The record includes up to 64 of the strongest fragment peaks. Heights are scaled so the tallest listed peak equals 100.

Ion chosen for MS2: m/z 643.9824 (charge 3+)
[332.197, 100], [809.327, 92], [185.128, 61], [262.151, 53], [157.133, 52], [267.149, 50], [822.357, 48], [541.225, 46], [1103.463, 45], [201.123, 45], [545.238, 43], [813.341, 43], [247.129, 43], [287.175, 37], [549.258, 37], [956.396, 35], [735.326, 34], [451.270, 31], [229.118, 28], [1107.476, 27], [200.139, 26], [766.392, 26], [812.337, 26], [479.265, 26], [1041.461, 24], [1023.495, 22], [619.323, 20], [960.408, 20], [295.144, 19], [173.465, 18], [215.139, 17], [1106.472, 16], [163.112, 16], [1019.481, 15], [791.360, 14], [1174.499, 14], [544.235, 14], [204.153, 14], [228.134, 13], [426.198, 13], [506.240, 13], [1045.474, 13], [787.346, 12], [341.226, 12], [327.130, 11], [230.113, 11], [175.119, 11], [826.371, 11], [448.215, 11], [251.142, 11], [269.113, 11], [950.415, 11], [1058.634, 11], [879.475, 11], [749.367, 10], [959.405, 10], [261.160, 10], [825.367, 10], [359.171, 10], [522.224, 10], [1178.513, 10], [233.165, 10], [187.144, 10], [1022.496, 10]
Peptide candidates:
1) NPFFIFLTQSGETADSR (0.99)
Molecular formula: C87H128N22O28
Intensity explained: 19%
Backbone bonds with an ion: 12 of 16
Neutral mass: 1928.925 Da
Peak annotations:
  175.12 y1
  262.15 y2
  448.22 y4
  549.26 y5
  735.33 y7
  822.36 y8
  950.42 y9
  359.17 b3
  506.24 b4
  619.32 b5
  766.39 b6
  879.48 b7
  749.37 b6-NH3

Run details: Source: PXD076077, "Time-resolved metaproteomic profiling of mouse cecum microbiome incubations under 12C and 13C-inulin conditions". Protein cleavage by trypsin. MS instrument: Orbitrap Fusion | fragmentation: HCD.